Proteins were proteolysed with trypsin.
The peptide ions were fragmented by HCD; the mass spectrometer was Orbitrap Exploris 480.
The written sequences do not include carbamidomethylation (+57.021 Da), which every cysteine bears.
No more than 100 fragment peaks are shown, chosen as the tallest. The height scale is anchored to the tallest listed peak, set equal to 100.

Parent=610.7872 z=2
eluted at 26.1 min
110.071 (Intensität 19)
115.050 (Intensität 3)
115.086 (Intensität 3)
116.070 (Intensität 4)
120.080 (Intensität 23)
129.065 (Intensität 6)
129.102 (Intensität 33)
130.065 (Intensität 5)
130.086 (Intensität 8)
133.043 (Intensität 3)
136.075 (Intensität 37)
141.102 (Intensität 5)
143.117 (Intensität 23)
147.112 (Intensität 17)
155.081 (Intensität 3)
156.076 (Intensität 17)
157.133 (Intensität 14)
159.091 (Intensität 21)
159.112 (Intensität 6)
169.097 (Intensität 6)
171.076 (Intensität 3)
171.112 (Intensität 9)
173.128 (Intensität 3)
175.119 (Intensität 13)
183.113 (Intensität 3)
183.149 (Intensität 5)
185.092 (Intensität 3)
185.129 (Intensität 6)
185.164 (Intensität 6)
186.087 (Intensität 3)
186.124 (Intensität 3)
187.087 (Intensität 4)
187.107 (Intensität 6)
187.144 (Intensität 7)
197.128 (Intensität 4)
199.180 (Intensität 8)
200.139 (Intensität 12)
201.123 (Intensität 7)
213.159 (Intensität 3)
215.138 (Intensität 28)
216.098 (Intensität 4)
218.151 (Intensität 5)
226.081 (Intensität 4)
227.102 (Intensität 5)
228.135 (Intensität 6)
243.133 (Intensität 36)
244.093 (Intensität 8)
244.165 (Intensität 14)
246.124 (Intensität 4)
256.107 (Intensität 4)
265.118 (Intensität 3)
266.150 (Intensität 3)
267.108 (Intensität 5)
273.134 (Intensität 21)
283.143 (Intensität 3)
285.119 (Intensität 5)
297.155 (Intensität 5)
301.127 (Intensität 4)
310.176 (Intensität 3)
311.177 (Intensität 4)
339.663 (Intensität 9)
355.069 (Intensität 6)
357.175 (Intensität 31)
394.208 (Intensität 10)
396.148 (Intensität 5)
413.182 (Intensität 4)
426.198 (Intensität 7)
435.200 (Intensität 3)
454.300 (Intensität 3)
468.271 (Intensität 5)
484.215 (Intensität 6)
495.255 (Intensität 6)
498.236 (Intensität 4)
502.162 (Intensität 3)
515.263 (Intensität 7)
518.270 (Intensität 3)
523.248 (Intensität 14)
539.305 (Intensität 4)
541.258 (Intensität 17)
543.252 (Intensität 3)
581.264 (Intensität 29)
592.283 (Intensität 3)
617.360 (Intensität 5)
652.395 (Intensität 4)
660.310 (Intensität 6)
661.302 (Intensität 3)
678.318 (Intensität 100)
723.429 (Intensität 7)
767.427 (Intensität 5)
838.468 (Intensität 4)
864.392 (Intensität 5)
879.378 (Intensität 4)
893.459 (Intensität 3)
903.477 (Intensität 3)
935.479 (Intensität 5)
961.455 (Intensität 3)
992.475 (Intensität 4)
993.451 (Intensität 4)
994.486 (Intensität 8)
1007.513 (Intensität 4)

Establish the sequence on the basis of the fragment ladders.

Given a precursor m/z of 610.7872 and a charge of 2+, the neutral mass equals 1219.560 Da.

y ladder as read from the C-terminus, with water plus a proton (19.018) as the base:
y1 156.076: +137.058 = H
y2 285.119: +129.043 = E
y3 413.182: +128.063 = Q
y4 484.215: +71.033 = A
y5 581.264: +97.049 = P
y6 678.318: +97.054 = P
y7 864.392: +186.074 = W
Taking the last y ion from MH+ leaves 356.18 = a gap that this step does not resolve

Here is the b series, read from the N-terminus and starting from a proton (1.007):
b2 243.133: +242.126 = a gap that fits E + L/I, or K + N (order open)
b3 357.175: +114.042 = N
b4 543.252: +186.077 = W

These singly charged ions give only part of the sequence: (242.126 Da)NWPPAQEH.

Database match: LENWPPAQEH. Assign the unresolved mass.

LE accounts for the 242.126 gap (calc. 242.127).
Its calculated mass is 1219.562 Da, and the precursor gives 1219.560.

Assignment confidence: high
Annotated peaks: 110.071 [immonium H] | 156.076 [y1] | 159.091 [immonium W] | 215.138 [a2] | 243.133 [b2] | 266.150 [int(PPA)] | 267.108 [y2-H2O] | 285.119 [y2] | 297.155 [int(PAQ)] | 339.663 [y6²⁺] | 357.175 [b3] | 394.208 [int(PPAQ)] | 396.148 [y3-NH3] | 413.182 [y3] | 426.198 [int(PAQE)] | 484.215 [y4] | 515.263 [a4] | 523.248 [int(PPAQE)] | 543.252 [b4] | 581.264 [y5] | 660.310 [y6-H2O] | 678.318 [y6] | 864.392 [y7]